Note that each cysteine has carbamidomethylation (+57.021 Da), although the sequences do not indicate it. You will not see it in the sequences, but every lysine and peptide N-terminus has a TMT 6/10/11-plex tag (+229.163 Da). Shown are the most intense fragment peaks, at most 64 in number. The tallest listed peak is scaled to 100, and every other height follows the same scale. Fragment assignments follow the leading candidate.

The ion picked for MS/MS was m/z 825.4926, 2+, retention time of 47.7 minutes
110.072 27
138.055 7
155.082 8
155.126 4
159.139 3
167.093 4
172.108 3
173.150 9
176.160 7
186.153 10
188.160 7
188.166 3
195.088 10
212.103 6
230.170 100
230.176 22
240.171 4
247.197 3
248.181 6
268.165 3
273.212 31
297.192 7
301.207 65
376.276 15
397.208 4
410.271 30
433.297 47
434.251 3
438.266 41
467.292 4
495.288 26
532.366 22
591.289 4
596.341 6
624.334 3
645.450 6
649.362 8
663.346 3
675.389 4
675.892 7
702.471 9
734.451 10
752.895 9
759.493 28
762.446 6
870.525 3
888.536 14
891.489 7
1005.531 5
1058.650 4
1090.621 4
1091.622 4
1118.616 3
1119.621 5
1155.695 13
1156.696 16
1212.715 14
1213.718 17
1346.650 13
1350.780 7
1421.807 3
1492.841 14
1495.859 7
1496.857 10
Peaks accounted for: 376.276 (y1 +K), 433.297 (y2 +G), 532.366 (y3 +V), 645.450 (y4 +L), 702.471 (y5 +G), 759.493 (y6 +G), 888.536 (y7 +E), 1058.650 (y9 +GL), 1155.695 (y10 +P), 1212.715 (y11 +G), 675.389 (y12²⁺ +H), 301.207 (b1 +A), 438.266 (b2 +H), 495.288 (b3 +G), 649.362 (b5 +PG), 762.446 (b6 +L), 891.489 (b7 +E), 1005.531 (b9 +GG), 1118.616 (b10 +L), 870.525 (y7-H2O), 273.212 (a1), 410.271 (a2), 467.292 (a3), 734.451 (a6), 1090.621 (a10), 155.082 (int(GP)), 167.093 (int(HG-CO)), 195.088 (int(HG)), 212.103 (int(GPG)), 268.165 (int(PGL)), 397.208 (int(PGLE)), 110.072 (immonium H), 230.170 (whole tag), 1091.622 (a10 M+1), 1156.696 (y10 M+1), 1213.718 (y11 M+1)
Candidate: AHGPGLEGGLVGK, probability 0.99
Modifications: only the fixed ones
Elemental formula: C68[13C]8H126N18[15N]2O20
Calculated monoisotopic mass: 1648.9666 Da
Precursor error: +2.4 ppm
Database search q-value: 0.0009
Protein: Filamin-B (FLNB, O75369)
Location: 1045-1057
Residues the ladder does not order: none

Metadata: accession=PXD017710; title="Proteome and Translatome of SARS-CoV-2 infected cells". Biological source: Homo sapiens. Recorded for this sample: run type: fraction series; material: cells; fraction: 5. The protein sample was treated with trypsin for digestion. Spectra were acquired by HCD fragmentation; the instrument was Q Exactive HF.